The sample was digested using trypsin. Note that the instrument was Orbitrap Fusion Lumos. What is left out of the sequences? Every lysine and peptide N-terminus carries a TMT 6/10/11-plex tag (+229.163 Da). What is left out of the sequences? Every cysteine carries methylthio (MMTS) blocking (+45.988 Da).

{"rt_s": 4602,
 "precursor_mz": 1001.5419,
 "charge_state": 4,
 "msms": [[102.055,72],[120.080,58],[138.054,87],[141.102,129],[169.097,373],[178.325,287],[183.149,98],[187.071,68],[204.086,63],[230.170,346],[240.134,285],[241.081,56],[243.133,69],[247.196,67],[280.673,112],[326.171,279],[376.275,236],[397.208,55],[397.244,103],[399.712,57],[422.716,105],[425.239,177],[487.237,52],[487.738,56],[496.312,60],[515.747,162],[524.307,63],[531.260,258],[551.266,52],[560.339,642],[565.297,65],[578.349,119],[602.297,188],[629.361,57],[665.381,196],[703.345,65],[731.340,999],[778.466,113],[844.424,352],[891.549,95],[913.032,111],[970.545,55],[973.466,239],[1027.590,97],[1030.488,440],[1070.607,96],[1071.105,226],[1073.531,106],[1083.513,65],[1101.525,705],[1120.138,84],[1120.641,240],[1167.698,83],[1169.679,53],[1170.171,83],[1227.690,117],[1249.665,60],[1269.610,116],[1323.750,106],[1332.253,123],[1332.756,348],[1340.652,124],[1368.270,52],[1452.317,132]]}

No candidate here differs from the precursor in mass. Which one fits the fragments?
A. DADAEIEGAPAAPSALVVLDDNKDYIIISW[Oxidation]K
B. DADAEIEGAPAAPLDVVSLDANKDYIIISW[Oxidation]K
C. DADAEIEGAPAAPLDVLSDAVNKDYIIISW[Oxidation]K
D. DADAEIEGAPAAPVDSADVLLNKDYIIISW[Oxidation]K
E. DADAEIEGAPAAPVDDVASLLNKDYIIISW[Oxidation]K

Candidate B: DADAEIEGAPAAPLDVVSLDANKDYIIISW[Oxidation]K.

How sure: probable, 90%
Peaks accounted for:
102.055 → immonium E
141.102 → int. AP-CO
169.097 → int. AP
187.071 → int. AD
230.170 → cleaved tag
240.134 → int. APA
243.133 → int. EI
326.171 → int. PLD
376.275 → y1+
397.208 → int. APLD
425.239 → int. PLDV
524.307 → int. PLDVV
531.260 → b3+
560.339 → y2-H2O+
565.297 → int. PAAPLD
578.349 → y2+
602.297 → b4+
665.381 → y3+
703.345 → a5+
731.340 → b5+
778.466 → y4+
844.424 → b6+
891.549 → y5+
913.032 → y11++
970.545 → y12++
973.466 → b7+
1030.488 → b8+
1070.607 → y14++
1071.105 → y14++ isotope
1073.531 → a9+
1083.513 → b9-H2O+
1101.525 → b9+
1120.138 → y15++
1167.698 → y7+
1169.679 → y16++
1170.171 → y16++ isotope
1269.610 → b11+
1323.750 → y19-NH3++
1332.253 → y19++
1332.756 → y19++ isotope
1340.652 → b12+